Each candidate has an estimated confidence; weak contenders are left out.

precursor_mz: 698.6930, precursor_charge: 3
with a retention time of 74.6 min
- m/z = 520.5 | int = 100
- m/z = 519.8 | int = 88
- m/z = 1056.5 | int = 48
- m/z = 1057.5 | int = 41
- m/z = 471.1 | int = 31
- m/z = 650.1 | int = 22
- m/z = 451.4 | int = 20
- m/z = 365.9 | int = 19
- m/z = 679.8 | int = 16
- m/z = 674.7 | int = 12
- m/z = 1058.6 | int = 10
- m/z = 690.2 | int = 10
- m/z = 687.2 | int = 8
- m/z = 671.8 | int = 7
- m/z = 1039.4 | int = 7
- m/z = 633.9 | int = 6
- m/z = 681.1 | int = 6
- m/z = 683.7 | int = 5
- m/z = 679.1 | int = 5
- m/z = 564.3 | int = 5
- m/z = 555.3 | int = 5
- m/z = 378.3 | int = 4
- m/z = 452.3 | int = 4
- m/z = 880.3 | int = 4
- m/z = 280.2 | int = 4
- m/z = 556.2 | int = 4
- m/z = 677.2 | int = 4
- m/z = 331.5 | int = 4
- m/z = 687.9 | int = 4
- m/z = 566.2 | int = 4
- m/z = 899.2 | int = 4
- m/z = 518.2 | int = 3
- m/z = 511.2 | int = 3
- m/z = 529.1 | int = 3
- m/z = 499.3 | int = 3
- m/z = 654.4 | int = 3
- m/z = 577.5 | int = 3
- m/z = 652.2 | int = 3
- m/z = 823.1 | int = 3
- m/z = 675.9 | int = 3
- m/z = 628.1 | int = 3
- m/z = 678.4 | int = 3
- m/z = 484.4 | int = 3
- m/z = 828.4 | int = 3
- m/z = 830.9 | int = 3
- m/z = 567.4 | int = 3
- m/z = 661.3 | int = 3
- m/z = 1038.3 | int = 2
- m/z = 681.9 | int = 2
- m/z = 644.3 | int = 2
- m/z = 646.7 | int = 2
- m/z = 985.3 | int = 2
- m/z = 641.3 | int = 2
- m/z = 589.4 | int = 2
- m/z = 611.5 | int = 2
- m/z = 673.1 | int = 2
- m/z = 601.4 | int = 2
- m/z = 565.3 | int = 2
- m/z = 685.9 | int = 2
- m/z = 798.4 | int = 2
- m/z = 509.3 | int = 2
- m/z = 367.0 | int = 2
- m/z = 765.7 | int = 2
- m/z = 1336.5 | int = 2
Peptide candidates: {"[+304.2071]-SFEDDSAPLS[+79.9663]PLK[+304.2071]": "99%"}
Mods: a TMTpro tag on the N-terminus, phosphorylation on S10 and a TMTpro tag on K13
Elemental formula: C78[13C]14H147N16[15N]4O32P
Explained intensity: 46%
Bonds covered: 6 of 12
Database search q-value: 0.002
Termini: one end was not made by the enzyme
Order not shown by the fragments: S1-S6, P8-L9
Peak identities:
- y4-H3PO4++, 365.9
- y1, 451.4
- y1 13C, 452.3
- y6-H3PO4++ or y5++, 471.1
- y6++, 519.8
- y7++, 555.3
- y2, 564.3
- y2 13C, 565.3
- b9++, 633.9
- y3, 661.3
- y4, 828.4
- b6, 985.3
- b7, 1056.5
- b7 13C, 1057.5

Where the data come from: The sample analysed here came from Mus musculus. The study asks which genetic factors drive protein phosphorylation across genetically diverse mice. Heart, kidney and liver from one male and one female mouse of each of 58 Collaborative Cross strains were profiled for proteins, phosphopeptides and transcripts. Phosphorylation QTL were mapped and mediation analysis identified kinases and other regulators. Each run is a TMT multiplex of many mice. The sample: strain: Collaborative Cross strains (mixed in multiplex); material: kidney; treatment: fasted 6 hours; extract: Fe-NTA phosphopeptide enrichment; multiplexed samples: male and female mice of 58 Collaborative Cross strains plus pooled reference. The proteins were cleaved with trypsin. Fragmentation technique: CID. Fragment tolerance: 0.5 m/z.